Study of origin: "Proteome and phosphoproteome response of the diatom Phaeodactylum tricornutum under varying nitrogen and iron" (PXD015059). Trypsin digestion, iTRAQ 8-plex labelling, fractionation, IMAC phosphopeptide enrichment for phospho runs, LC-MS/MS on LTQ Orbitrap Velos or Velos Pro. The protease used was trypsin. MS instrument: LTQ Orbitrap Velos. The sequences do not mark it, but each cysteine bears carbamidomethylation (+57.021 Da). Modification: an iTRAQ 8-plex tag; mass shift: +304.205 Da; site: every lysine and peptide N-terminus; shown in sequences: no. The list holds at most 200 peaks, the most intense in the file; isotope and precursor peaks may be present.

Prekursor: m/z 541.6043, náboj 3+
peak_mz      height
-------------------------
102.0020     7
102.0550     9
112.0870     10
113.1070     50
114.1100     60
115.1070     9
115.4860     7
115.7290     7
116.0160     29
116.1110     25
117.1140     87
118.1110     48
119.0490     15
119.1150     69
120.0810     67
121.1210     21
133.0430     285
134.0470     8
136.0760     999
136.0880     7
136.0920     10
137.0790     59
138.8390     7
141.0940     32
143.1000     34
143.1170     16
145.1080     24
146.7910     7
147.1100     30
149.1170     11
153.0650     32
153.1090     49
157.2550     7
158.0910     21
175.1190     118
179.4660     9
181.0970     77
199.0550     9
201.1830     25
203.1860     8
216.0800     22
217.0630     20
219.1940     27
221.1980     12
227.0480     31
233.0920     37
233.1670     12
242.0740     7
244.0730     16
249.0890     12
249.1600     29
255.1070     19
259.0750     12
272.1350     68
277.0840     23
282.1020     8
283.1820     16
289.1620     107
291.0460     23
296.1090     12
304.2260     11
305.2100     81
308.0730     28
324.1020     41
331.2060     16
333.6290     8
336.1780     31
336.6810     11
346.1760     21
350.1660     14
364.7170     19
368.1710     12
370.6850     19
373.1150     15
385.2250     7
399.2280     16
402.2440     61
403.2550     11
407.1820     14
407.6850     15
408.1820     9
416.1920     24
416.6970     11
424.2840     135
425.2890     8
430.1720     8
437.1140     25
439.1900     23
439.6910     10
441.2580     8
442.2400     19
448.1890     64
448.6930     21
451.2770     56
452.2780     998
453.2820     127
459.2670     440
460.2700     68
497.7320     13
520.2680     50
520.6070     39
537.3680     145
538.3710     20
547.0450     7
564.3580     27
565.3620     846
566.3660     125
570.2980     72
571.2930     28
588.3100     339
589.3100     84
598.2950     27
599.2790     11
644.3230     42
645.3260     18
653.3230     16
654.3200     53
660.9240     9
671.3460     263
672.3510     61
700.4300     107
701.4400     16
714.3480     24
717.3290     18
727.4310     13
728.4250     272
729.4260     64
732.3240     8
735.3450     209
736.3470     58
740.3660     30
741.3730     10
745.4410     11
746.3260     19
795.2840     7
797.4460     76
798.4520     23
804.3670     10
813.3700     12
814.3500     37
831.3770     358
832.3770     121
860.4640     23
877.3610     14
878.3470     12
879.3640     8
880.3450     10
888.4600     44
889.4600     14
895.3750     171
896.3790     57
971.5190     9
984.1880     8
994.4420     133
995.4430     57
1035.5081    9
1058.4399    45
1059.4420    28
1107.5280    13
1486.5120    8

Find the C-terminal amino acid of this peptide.
Arginine (R)

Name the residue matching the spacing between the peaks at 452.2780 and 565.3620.
They sit 113.0840 apart, and that matches leucine or isoleucine (L/I) (residue mass 113.0841).

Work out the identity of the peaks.
175.1190 (y1 +R), 289.1620 (y2 +N), 402.2440 (y3 +I), 459.2670 (y4 +G), 588.3100 (y5 +E), 735.3450 (y6 +M(ox)), 368.1710 (y6^2), 895.3750 (y7 +C), 448.1890 (y7^2), 1058.4399 (y8 +Y), 452.2780 (b1 +F), 565.3620 (b2 +L), 728.4250 (b3 +Y), 888.4600 (b4 +C), 158.0910 (y1-NH3), 272.1350 (y2-NH3), 441.2580 (y4-H2O), 442.2400 (y4-NH3), 570.2980 (y5-H2O), 671.3460 (y6-CH4SO), 717.3290 (y6-H2O), 336.1780 (y6-CH4SO^2), 831.3770 (y7-CH4SO), 877.3610 (y7-H2O), 878.3470 (y7-NH3), 416.1920 (y7-CH4SO^2), 439.1900 (y7-H2O^2), 994.4420 (y8-CH4SO), 1107.5280 (y9-CH4SO), 424.2840 (a1), 537.3680 (a2), 700.4300 (a3), 860.4640 (a4), 520.2680 (p-CH4SO^3), 249.0890 (M(ox)E-CO internal), 259.0750 (M(ox)E-H2O internal), 277.0840 (M(ox)E internal), 308.0730 (CM(ox) internal), 324.1020 (YC internal), 437.1140 (CM(ox)E internal), 102.0550 (imm. E), 112.0870 (imm. R-NH3), 133.0430 (imm. C(cam)), 136.0760 (imm. Y), 305.2100 (tag ion), 113.1070 (reporter), 114.1100 (reporter), 115.1070 (reporter), 116.1110 (reporter), 117.1140 (reporter), 118.1110 (reporter), 119.1150 (reporter), 121.1210 (reporter), 134.0470 (imm. C(cam)+i), 137.0790 (imm. Y+i), 336.6810 (y6-CH4SO^2+i), 416.6970 (y7-CH4SO^2+i), 425.2890 (a1+i), 439.6910 (y7-H2O^2+i), 448.6930 (y7^2+i), 453.2820 (b1+i), 460.2700 (y4+i), 520.6070 (p-CH4SO^3+i), 538.3710 (a2+i), 566.3660 (b2+i), 589.3100 (y5+i), 672.3510 (y6-CH4SO+i), 729.4260 (b3+i), 736.3470 (y6+i), 832.3770 (y7-CH4SO+i), 889.4600 (b4+i), 896.3790 (y7+i), 995.4430 (y8-CH4SO+i), 1059.4420 (y8+i)

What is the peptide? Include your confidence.
- FLYCM(ox)EGINR - 99%

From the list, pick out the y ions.
y1, y2, y3, y4, y5, y6, y7 and y8.